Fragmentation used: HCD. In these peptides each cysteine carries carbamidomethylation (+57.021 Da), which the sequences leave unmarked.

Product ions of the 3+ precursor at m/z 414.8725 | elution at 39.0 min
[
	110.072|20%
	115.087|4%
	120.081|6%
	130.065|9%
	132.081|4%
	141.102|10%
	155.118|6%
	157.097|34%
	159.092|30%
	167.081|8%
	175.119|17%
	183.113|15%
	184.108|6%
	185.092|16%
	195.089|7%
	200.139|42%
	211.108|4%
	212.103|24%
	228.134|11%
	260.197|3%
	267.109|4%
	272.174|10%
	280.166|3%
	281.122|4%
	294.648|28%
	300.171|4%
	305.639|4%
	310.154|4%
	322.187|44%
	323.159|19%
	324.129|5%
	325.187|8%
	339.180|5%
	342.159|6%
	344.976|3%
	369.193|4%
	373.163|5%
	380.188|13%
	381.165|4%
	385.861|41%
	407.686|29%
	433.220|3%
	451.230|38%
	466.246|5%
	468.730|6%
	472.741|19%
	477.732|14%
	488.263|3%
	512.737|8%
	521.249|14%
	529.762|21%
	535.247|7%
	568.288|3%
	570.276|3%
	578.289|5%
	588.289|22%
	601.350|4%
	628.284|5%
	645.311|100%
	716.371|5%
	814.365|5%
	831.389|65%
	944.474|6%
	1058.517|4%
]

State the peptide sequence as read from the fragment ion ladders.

The precursor's neutral mass is 1241.596 Da, given m/z 414.8725 and charge 3+.

y fragments, read from the C-terminus, starting with one water and one proton (19.018):
y1 175.119: +156.101 = R
y2 322.187: +147.068 = F
y3 451.230: +129.043 = E
y4 588.289: +137.059 = H
y5 645.311: +57.022 = G
y6 831.389: +186.078 = W
y7 944.474: +113.085 = L/I
y8 1058.517: +114.043 = N
Going from the last y ion to the whole peptide (MH+): 184.09 = perhaps P + S (order unknown)

Combined: <gap 184.09>NLWGHEFR. These steps give only the mass of each gap. Any L could be I.

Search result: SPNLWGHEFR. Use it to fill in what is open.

184.09 = SP (calculated 184.085)
Whole peptide: calculated 1241.594 Da, measured 1241.596.

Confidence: high
Explained peaks:
* 110.072 = immonium H
* 120.081 = immonium F
* 157.097 = a2
* 159.092 = immonium W
* 167.081 = b2-H2O
* 175.119 = y1
* 184.108 = int. PN-CO
* 185.092 = b2
* 195.089 = int. GH
* 200.139 = int. NL-CO
* 212.103 = int. PN
* 228.134 = int. NL
* 267.109 = int. HE
* 272.174 = int. LW-CO
* 281.122 = b3-H2O
* 294.648 = y4++
* 300.171 = int. LW
* 322.187 = y2
* 323.159 = y5++
* 324.129 = int. GHE
* 325.187 = int. PNL
* 381.165 = int. WGH
* 385.861 = y9+++
* 407.686 = y6-NH3++
* 433.220 = y3-H2O
* 451.230 = y3
* 472.741 = y7++
* 521.249 = y8-NH3++
* 529.762 = y8++
* 568.288 = int. PNLWG
* 570.276 = y4-H2O
* 578.289 = y9++
* 588.289 = y4
* 628.284 = y5-NH3
* 645.311 = y5
* 814.365 = y6-NH3
* 831.389 = y6
* 944.474 = y7
* 1058.517 = y8